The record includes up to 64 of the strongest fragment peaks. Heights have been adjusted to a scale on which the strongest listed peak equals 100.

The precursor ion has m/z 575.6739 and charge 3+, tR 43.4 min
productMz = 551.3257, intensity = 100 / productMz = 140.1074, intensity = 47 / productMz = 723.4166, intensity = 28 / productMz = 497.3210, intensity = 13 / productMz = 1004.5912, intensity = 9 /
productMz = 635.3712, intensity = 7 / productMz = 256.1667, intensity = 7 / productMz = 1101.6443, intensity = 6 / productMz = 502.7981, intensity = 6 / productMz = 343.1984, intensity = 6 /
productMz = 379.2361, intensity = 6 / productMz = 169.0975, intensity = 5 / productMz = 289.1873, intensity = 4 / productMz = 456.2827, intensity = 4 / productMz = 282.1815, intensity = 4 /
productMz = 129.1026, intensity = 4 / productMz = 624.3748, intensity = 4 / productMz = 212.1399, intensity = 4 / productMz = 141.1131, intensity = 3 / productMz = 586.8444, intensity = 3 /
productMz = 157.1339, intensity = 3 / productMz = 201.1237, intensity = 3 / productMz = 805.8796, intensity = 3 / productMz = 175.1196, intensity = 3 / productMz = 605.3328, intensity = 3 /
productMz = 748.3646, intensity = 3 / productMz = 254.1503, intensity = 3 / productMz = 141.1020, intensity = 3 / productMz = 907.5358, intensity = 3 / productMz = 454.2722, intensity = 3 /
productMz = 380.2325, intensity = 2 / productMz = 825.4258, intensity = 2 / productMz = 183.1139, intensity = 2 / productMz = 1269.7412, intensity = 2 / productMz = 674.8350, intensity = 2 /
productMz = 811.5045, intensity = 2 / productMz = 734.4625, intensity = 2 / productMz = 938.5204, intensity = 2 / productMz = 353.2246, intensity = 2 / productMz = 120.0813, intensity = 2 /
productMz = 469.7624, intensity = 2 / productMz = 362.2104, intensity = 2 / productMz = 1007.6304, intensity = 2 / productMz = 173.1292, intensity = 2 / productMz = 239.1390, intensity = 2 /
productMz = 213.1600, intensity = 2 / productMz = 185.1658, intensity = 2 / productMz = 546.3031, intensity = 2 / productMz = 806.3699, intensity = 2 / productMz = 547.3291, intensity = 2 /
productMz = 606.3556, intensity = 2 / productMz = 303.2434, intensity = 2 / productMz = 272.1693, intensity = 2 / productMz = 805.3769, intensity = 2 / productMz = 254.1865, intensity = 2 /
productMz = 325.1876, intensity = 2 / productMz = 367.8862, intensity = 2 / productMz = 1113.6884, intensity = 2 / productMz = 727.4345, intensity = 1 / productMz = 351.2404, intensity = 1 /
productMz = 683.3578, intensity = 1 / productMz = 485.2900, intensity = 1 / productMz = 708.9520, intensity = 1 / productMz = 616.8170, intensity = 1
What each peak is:
141.1020 int PA-CO
169.0975 int PA
173.1292 a2
175.1196 y1
183.1139 b2-H2O
201.1237 b2
254.1503 b3-H2O
254.1865 int K(prop)P-CO
256.1667 int AK(prop)
272.1693 y2
282.1815 int K(prop)P
325.1876 int SAK(prop)-H2O
343.1984 int SAK(prop)
362.2104 y6++
379.2361 int PPK(prop)
454.2722 y7++
456.2827 b4
485.2900 y12+++
497.3210 y4
502.7981 y8++
547.3291 int PAPPK(prop)
551.3257 y9++
586.8444 y10++
605.3328 int PPK(prop)PE
624.3748 b6
635.3712 y11++
723.4166 y6
907.5358 y7
1004.5912 y8
1101.6443 y9
1269.7412 y11
Candidates, best first:
- LSAK(prop)PAPPK(prop)PEPKPR (prob. 90%)
Modifications: propionylation on K4 and propionylation on K9
Chemical formula: C80H133N21O21
Calculated mass: 1723.9985 Da
Error: +0.8 ppm
Matched intensity: 68%
Bond coverage: 11 of 14
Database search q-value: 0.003
Species: Homo sapiens
Observed mass: 1724.000 Da

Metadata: Species sampled: Homo sapiens. Experimental condition: strain: U2OS; material: cells (histone gel bands from total extract). Protein cleavage by trypsin. How were the spectra acquired? On Q Exactive HF, using HCD.